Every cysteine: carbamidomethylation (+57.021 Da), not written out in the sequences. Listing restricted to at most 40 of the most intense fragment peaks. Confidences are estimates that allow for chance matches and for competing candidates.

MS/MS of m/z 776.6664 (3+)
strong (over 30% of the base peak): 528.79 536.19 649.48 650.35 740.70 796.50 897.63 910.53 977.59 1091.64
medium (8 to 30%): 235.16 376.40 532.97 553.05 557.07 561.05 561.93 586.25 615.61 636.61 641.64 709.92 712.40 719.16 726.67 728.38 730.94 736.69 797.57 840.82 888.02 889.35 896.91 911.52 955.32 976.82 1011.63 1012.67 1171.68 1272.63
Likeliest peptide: HPSAPSCW[Dioxidation]TTCTNFLCTQK - 85%; or none of these - 15%
Chemical formula: C97H146N28O33S3
Theoretical neutral mass: 2326.9769 Da
Matched intensity: 55%
Bond coverage: 11 of 18
Observed mass: 2326.977 Da
Order not shown by the fragments: H1-P2, S3-W8, T17-Q18
Assigned peaks: 536.19 -> y4 | 910.53 -> y7 | 528.79 -> b9^2 | 649.48 -> y5 | 1091.64 -> b18^2 | 796.50 -> y6 | 896.91 -> b15^2 | 1011.63 -> y8 | 911.52 -> y7 isotope | 840.82 -> b14^2 | 955.32 -> b8 | 586.25 -> y9^2 | 235.16 -> b2 | 376.40 -> y3 | 888.02 -> b15-18^2 | 976.82 -> b16^2 | 1171.68 -> y9 | 709.92 -> b12^2 | 797.57 -> y6 isotope | 1012.67 -> y8 isotope | 1272.63 -> y10

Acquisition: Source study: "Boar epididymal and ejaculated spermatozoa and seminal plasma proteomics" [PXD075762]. The sample was obtained from Sus scrofa domesticus. Sample details: strain: Pietrain; material: epididymal spermatozoa; health: mature fertile; fraction: gel band 18; extract: SDS extraction, SDS-PAGE in-gel tryptic digest. The protease here was trypsin. How were the spectra acquired? On LTQ Orbitrap Velos, using CID. Low-resolution MS/MS; allow 0.5 m/z on fragment masses.